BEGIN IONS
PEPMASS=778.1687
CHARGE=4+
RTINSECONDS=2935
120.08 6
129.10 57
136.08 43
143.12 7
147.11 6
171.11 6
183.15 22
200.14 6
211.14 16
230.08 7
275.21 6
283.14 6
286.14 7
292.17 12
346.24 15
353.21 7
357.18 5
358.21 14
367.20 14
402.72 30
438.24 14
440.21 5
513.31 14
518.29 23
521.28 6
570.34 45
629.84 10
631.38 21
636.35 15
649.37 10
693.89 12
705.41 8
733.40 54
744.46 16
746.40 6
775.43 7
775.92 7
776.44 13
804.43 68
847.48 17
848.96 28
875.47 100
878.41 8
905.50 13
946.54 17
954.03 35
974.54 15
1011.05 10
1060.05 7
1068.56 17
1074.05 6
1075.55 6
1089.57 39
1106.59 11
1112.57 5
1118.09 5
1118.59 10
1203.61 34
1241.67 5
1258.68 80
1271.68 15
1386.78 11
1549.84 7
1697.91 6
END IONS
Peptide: RSLGVGYAAVDNPIFYKPNTAMLLGDAKK
Assignment confidence: 0.99
Elemental formula: C141H225N37O40S
Theoretical neutral mass: 3108.6430 Da
Precursor error: +0.9 ppm
Matched intensity: 91%
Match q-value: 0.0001
Protein match: NAD(P) transhydrogenase, mitochondrial (NNT, Q13423)
Protein positions: 1043-1071
Species: Homo sapiens
Residues whose order the peaks leave open: R1-V5, P18-T20, A21-M22, G25-D26
Labelled peaks:
  120.08 immonium F
  129.10 y(1)-H2O
  136.08 immonium Y
  143.12 internal LG-CO
  147.11 y(1)
  171.11 internal LG
  183.15 internal PI-CO
  200.14 internal AK
  211.14 internal PI
  230.08 internal DN
  275.21 y(2)
  286.14 internal AVD
  292.17 internal YK
  346.24 y(3)
  357.18 internal AAVD
  358.21 internal PIF
  367.20 b(7)²⁺
  402.72 b(8)²⁺
  438.24 b(9)²⁺
  440.21 internal DNPI
  513.31 b(5)
  518.29 y(5)
  521.28 internal PIFY
  570.34 b(6)
  629.84 y(12)²⁺
  631.38 y(6)
  649.37 internal PIFYK
  693.89 y(13)²⁺
  705.41 a(7)
  733.40 b(7)
  744.46 y(7)
  775.43 y(14)²⁺
  775.92 y(14)²⁺ M+1
  776.44 a(8)
  804.43 b(8)
  847.48 a(9)
  848.96 y(15)²⁺
  875.47 b(9)
  905.50 y(16)²⁺
  946.54 y(9)
  954.03 y(17)²⁺
  974.54 b(10)
  1011.05 y(18)²⁺
  1060.05 y(19)-NH3²⁺
  1068.56 y(19)²⁺
  1074.05 b(20)-NH3²⁺
  1089.57 b(11)
  1203.61 b(12)
  1258.68 y(12)
  1386.78 y(13)
  1549.84 y(14)

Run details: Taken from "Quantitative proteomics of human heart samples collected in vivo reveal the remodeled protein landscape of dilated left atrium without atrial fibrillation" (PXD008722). In terms of species, the sample is from Homo sapiens. Sample details: material: right atrium biopsy; clinical group: mitral valve regurgitation; fraction: 6. Digest: trypsin. The fragmentation method was HCD, and the measurements were made on Q Exactive.